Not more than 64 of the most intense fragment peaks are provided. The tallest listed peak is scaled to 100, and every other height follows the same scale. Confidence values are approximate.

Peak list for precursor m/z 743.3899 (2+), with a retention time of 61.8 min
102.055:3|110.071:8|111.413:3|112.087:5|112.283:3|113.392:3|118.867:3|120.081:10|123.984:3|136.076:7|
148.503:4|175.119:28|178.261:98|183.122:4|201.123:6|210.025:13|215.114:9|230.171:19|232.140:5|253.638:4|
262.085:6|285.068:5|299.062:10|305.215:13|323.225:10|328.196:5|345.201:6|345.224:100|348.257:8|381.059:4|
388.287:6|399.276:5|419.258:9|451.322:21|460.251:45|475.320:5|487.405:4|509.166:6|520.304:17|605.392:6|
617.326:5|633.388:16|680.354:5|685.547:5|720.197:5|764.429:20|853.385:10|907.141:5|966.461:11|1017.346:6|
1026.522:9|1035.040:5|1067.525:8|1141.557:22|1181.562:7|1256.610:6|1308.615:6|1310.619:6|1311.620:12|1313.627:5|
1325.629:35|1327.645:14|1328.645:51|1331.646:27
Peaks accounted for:
y1 175.119
y2 232.140
y3 345.224
y4 460.251
y7 853.385
y9 1067.525
b1 419.258
b2 520.304
b3 633.388
b4 764.429
b6 1026.522
b7 1141.557
y2-NH3 215.114
y3-NH3 328.196
a3 605.392
internal MFDD 509.166
imm(R-NH3) 112.087
imm(F) 120.081
intact tag 305.215
Best match: [+304.2071]-NTIMFDDIGR
Confidence in the match: 0.99
Theoretical neutral mass: 1484.7618 Da
Mass error: +2.3 ppm
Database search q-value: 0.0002
Protein: Ubiquitin-like domain-containing CTD phosphatase 1 (Ublcp1, Q8BGR9)
Residues whose order the peaks leave open: F5-D6

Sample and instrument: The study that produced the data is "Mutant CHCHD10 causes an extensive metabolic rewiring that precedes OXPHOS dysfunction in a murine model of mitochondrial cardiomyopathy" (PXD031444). Sample species: Mus musculus. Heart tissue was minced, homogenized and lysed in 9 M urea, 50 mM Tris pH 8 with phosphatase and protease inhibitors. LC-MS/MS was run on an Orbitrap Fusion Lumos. Experimental condition: material: heart. Digest: trypsin. Peptides were fragmented with HCD and the spectra were recorded on Orbitrap Fusion Lumos.